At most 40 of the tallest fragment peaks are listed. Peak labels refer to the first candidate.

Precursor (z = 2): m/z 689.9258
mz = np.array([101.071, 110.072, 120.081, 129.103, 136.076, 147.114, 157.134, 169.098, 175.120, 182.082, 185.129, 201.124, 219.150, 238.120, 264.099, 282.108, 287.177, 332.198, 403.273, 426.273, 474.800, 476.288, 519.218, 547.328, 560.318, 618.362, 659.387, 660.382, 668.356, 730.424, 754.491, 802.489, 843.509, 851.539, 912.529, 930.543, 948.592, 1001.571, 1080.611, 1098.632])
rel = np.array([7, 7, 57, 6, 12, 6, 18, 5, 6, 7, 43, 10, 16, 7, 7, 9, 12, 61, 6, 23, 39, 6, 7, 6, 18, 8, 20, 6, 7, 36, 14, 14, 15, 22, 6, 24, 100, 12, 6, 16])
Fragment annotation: 147.11 is y1, 754.49 is y8, 851.54 is y9, 426.27 is y9++, 948.59 is y10, 474.80 is y10++, 185.13 is b2, 332.20 is b3, 129.10 is y1-H2O, 157.13 is a2, 476.29 is int. PPPIA, 547.33 is int. PPPIAA, 120.08 is Imm-F
Candidate sequences:
#1 AIFVPPPIAAAAIK, 0.90
Mods: none; Formula: C68H111N15O15; Explained intensity: 57%; Protein match: Succinate--CoA ligase [ADP-forming] subunit alpha, mitochondrial (LSC1, P53598); Protein positions: 98-111; Observed mass: 1377.837 Da; Termini: one end was not made by the enzyme; Order not shown by the fragments: A1-I2, P7-I13

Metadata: Taxonomy: Saccharomyces cerevisiae. Recorded for this sample: material: mitochondria; method: Orbitrap Exploris 480, DDA positive mode. Protease: trypsin.